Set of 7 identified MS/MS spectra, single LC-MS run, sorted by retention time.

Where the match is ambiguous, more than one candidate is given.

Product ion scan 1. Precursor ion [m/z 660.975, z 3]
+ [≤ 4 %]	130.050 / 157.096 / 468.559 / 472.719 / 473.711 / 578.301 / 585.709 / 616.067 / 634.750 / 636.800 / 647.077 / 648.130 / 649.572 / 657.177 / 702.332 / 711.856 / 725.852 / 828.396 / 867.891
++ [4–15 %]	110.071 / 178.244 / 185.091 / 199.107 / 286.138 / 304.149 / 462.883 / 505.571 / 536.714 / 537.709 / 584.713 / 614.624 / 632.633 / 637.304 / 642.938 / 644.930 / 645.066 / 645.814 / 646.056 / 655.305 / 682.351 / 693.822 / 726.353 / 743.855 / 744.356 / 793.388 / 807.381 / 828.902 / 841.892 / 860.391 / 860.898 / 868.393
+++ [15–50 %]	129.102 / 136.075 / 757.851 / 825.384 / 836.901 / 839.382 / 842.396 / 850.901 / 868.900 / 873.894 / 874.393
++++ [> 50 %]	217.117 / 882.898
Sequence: VPERAESRAM(+15.99)ENQYSPT
Est. probability: 0.90
Runners-up: nothing close
Peak annotations: 217.117 y2, 304.149 y3, 682.351 b6, 636.800 b11 2+, 693.822 b12 2+, 757.851 b13 2+, 839.382 b14 2+, 882.898 b15 2+, 199.107 y2-H2O, 286.138 y3-H2O, 873.894 b15-H2O 2+, 157.096 internal-SP-CO, 185.091 internal-SP, 136.075 imm(Y), 637.304 b11 2+ isotope, 874.393 b15-H2O 2+ isotope

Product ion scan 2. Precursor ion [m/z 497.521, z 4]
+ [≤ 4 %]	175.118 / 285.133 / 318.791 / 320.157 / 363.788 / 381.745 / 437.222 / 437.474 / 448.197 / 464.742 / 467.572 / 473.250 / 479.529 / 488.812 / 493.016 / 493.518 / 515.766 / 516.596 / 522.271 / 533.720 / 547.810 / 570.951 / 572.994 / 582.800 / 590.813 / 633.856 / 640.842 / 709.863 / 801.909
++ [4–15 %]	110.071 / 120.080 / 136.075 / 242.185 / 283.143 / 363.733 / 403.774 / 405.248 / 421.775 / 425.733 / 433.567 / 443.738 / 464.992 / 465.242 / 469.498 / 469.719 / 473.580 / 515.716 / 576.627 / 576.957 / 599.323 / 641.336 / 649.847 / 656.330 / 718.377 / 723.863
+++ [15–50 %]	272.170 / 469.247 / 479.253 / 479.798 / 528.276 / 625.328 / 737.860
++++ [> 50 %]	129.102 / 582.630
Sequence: LKYFHTSVSRPGRGEPR
Est. probability: 0.99
Runners-up: nothing close
Peak annotations: 175.118 y1, 272.170 y2, 599.323 y11 2+, 649.847 y12 2+, 433.567 y12 3+, 718.377 y13 2+, 479.253 y13 3+, 528.276 y14 3+, 582.630 y15 3+, 437.222 y15 4+, 625.328 y16 3+, 469.247 y16 4+, 242.185 b2, 405.248 b3, 590.813 y11-NH3 2+, 640.842 y12-H2O 2+, 641.336 y12-NH3 2+, 709.863 y13-NH3 2+, 493.016 prec-H2O 4+, 285.133 internal-FH, 448.197 internal-YFH, 110.071 imm(H), 120.080 imm(F), 136.075 imm(Y), 437.474 y15 4+ isotope, 469.498 y16 4+ isotope

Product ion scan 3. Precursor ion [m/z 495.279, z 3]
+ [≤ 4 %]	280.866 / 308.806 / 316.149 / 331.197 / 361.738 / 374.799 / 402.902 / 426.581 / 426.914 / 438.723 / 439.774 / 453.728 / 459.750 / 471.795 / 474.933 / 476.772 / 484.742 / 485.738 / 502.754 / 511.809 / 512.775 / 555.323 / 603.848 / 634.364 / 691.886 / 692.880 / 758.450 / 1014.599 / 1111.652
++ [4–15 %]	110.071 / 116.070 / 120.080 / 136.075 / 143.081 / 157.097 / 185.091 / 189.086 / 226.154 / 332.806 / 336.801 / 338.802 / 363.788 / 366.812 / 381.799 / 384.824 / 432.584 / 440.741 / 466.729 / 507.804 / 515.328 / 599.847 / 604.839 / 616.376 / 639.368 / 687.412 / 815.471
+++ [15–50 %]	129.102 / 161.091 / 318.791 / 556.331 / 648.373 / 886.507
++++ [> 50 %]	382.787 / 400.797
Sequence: TSPSPKAGAATGRIVA
Est. probability: 0.99
Runners-up: nothing close
Peak annotations: 515.328 y5, 616.376 y6, 687.412 y7, 758.450 y8, 815.471 y9, 886.507 y10, 1014.599 y11, 507.804 y11 2+, 1111.652 y12, 556.331 y12 2+, 599.847 y13 2+, 648.373 y14 2+, 432.584 y14 3+, 691.886 y15 2+, 189.086 b2, 639.368 y14-H2O 2+, 161.091 a2

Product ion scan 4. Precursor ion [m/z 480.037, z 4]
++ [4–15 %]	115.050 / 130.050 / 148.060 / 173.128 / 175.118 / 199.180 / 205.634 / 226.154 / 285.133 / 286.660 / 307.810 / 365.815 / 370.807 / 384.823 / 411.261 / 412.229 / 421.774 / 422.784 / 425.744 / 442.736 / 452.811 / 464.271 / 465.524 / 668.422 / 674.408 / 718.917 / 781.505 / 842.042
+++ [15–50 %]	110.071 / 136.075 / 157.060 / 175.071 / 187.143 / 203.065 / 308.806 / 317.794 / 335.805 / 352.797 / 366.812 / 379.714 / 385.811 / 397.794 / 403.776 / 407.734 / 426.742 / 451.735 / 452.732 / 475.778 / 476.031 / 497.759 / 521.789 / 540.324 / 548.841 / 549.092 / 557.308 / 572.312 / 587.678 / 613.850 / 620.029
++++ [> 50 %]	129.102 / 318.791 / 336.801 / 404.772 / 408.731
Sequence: RPRAPIIAVTRNPQTAR
Est. probability: 0.99
Runners-up: nothing close
Peak annotations: 175.118 y1, 572.312 y5, 286.660 y5 2+, 521.789 y9 2+, 557.308 y10 2+, 613.850 y11 2+, 718.917 y13 2+, 587.678 y16 3+, 205.634 b3 2+, 411.261 b11 3+, 464.271 b4-NH3, 674.408 b6-NH3, 475.778 prec-NH3 4+, 476.031 prec-NH3 4+ isotope
Likely interfering peptide: SDPKFHPLHSKIIIIKKGHAK [z=5] - 203.065 b2, 412.229 y4, 540.324 y5, 668.422 y6, 781.505 y7

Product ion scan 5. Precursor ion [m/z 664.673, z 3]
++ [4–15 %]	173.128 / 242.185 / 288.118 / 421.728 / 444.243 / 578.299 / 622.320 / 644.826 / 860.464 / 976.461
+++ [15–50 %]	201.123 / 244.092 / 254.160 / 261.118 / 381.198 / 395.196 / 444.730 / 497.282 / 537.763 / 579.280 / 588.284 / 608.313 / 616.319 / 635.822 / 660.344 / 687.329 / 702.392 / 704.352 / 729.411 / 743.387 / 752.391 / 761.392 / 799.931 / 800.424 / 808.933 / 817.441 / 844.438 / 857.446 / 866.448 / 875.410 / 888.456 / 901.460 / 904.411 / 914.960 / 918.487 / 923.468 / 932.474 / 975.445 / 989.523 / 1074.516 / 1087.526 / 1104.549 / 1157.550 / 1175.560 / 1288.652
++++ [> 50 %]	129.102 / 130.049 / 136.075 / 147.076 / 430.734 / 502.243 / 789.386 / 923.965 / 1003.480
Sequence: ATLPNYEDVATFLRVDPA
Est. probability: 0.90
Runners-up: nothing close
Peak annotations: 817.441 y7, 918.487 y8, 989.523 y9, 497.282 b5, 660.344 b6, 789.386 b7, 904.411 b8, 1003.480 b9, 1074.516 b10, 1175.560 b11, 800.424 y7-NH3, 901.460 y8-NH3, 1157.550 b11-H2O, 761.392 a7, 136.075 imm(Y)

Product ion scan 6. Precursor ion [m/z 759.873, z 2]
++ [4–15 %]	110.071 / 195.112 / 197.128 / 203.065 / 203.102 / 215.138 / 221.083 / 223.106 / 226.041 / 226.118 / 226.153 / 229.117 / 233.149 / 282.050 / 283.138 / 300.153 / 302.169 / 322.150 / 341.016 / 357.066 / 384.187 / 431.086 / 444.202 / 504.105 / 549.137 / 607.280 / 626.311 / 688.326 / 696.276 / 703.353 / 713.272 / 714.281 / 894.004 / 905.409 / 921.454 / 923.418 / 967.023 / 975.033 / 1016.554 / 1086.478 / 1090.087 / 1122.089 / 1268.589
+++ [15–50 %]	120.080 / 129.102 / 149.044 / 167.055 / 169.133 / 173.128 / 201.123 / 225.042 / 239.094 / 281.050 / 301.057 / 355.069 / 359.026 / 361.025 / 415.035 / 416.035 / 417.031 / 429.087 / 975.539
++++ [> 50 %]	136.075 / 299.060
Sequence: SNNKYAASSYLSLT
Est. probability: 0.90
Runners-up: nothing close
Peak annotations: 233.149 y2, 607.280 b5, 923.418 b9, 1086.478 b10, 215.138 y2-H2O, 302.169 y3-H2O, 905.409 b9-H2O, 1268.589 b12-H2O, 136.075 imm(Y)

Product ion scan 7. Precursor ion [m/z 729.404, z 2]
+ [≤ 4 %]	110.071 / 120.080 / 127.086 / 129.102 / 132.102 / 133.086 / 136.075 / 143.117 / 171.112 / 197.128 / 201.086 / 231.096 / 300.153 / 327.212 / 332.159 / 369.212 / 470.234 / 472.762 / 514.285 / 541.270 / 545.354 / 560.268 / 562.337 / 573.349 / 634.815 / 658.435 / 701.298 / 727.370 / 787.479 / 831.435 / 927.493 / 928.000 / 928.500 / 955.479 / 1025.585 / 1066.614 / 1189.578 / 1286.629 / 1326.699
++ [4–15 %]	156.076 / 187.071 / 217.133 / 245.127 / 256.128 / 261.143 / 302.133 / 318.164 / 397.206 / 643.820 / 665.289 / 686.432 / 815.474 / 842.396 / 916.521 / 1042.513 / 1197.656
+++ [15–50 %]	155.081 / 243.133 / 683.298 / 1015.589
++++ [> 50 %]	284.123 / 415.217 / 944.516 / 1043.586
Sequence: IGRFVIEEVPGEL
Est. probability: 0.99
Runners-up: nothing close
Peak annotations: 132.102 y1, 261.143 y2, 318.164 y3, 415.217 y4, 514.285 y5, 171.112 b2, 327.212 b3, 573.349 b5, 686.432 b6, 815.474 b7, 944.516 b8, 472.762 b8 2+, 1043.586 b9, 1197.656 b11, 1326.699 b12, 243.133 y2-H2O, 300.153 y3-H2O, 397.206 y4-H2O, 927.493 b8-NH3, 143.117 a2, 545.354 a5, 658.435 a6, 787.479 a7, 916.521 a8, 1015.589 a9, 127.086 internal-PG-CO, 155.081 internal-PG, 187.071 internal-GE, 197.128 internal-VP, 284.123 internal-PGE, 120.080 imm(F)

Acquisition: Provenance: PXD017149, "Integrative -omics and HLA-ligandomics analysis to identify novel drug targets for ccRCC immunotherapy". Species sampled: Homo sapiens. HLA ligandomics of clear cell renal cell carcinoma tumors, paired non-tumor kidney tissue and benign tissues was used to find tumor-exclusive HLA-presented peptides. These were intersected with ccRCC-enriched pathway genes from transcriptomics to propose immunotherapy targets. Recorded for this sample: material: tumor tissue; clinical group: clear cell renal cell carcinoma; extract: HLA class II peptides (Tü39 and L243 immunoprecipitation). Prep note: protease digestion skipped. Which instrument and fragmentation? LTQ Orbitrap and HCD.